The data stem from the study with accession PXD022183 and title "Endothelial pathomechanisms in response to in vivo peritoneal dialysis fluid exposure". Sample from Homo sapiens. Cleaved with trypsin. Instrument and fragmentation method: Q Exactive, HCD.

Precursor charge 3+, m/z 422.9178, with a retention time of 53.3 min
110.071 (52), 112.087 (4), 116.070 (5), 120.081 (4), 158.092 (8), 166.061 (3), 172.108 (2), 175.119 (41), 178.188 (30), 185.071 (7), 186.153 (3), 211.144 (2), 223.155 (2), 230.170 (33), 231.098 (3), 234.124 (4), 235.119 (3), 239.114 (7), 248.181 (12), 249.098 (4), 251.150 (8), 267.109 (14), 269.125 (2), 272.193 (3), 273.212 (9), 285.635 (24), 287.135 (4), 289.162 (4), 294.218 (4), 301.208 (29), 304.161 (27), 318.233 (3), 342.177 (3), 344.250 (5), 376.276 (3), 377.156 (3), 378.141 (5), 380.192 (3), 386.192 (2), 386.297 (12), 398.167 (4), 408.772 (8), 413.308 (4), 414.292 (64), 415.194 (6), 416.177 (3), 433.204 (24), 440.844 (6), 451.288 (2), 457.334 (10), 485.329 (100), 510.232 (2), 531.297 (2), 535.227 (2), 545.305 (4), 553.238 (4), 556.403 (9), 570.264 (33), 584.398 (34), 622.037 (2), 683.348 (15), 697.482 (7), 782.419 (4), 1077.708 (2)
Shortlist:
  (+229.16)-AIAVLHEER, firm, 99%
Molecular formula: C53[13C]4H96N15[15N]O16
Backbone bonds with an ion: 8 of 8
Protein match: Immediate early response 3-interacting protein 1 (IER3IP1, Q9Y5U9)
Protein's organism: Homo sapiens
Neutral mass: 1265.732 Da
Residues whose order the peaks leave open: none
Ion assignments: H immonium 110.071, R-NH3 immonium 112.087, y1-NH3 158.092, y1 175.119, int. LH-CO 223.155, intact tag 230.170, int. HE-CO 239.114, int. HE-H2O 249.098, int. LH 251.150, int. HE 267.109, a1 273.212, y4²⁺ 285.635, y2-NH3 287.135, b1 301.208, y2 304.161, y5²⁺ 342.177, int. LHE 380.192, a2 386.297, b6-H2O²⁺ 408.772, b2 414.292, y3-H2O 415.194, y3-NH3 416.177, y3 433.204, a3 457.334, b3 485.329, y4-NH3 553.238, a4 556.403, y4 570.264, b4 584.398, y5 683.348, b5 697.482, y6 782.419